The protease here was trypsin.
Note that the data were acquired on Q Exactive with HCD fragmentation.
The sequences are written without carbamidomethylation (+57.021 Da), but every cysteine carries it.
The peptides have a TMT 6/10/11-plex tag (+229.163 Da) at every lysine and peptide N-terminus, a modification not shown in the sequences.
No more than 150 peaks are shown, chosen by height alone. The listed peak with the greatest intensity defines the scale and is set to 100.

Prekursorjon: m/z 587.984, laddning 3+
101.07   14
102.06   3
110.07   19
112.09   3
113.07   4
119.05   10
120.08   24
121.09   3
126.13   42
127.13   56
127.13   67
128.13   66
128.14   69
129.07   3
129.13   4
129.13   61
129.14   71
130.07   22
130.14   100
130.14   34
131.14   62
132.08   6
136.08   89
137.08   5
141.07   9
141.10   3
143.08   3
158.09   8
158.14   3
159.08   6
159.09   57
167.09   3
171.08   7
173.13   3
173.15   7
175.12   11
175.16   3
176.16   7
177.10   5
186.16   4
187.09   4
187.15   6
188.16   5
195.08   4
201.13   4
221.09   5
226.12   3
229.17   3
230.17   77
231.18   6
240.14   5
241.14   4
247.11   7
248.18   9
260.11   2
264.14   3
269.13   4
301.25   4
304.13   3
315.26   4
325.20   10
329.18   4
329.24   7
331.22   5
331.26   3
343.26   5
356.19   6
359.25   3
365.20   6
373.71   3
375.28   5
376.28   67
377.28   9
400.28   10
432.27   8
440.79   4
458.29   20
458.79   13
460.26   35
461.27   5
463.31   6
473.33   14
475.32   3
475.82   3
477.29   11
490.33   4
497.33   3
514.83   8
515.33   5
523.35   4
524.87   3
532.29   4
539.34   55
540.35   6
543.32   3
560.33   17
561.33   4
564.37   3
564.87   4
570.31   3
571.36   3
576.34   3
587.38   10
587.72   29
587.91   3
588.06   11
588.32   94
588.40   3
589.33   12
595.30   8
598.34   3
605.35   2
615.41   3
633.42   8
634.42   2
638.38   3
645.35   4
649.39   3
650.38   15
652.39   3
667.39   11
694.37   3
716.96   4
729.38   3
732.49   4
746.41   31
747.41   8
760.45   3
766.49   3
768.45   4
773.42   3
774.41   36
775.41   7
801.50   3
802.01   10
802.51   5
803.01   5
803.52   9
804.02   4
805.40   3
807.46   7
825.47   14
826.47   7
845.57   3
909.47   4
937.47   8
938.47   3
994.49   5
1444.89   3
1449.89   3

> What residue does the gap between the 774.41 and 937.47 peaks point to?
Taking the difference yields 163.06, in agreement with tyrosine (Y), residue mass 163.06.

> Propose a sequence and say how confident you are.
TEQWYGTQYK (confidence 0.99)

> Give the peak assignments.
101.07 [imm Q], 102.06 [imm E], 126.13 [tag reporter], 127.13 [tag reporter], 127.13 [tag reporter], 128.13 [tag reporter], 128.14 [tag reporter], 129.13 [tag reporter], 129.13 [tag reporter], 129.14 [tag reporter], 130.14 [tag reporter], 130.14 [tag reporter], 131.14 [tag reporter], 136.08 [imm Y], 137.08 [imm Y 13C], 141.07 [int GT-H2O], 159.08 [int GT], 159.09 [imm W], 221.09 [int YG], 230.17 [cleaved tag], 231.18 [cleaved tag 13C], 331.22 [b1+], 359.25 [y1-NH3+], 376.28 [y1+], 377.28 [y1+ 13C], 432.27 [a2+], 460.26 [b2+], 461.27 [b2+ 13C], 539.34 [y2+], 540.35 [y2+ 13C], 560.33 [a3+], 561.33 [a3+ 13C], 570.31 [b3-H2O+], 649.39 [y3-H2O+], 650.38 [y3-NH3+], 746.41 [a4+], 747.41 [a4+ 13C], 768.45 [y4+], 774.41 [b4+], 775.41 [b4+ 13C], 807.46 [y5-H2O+], 825.47 [y5+], 826.47 [y5+ 13C], 909.47 [a5+], 937.47 [b5+], 938.47 [b5+ 13C], 994.49 [b6+]

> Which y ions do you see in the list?
y1, y2, y4 and y5.

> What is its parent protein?
Insulin-degrading enzyme (Ide, Q9JHR7, Mus musculus), residues 492 to 501.

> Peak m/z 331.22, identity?
Peak at m/z 331.22, assigned b1+: the first residue (T), charge 1+.

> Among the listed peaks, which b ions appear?
b1, b2, b4, b5 and b6.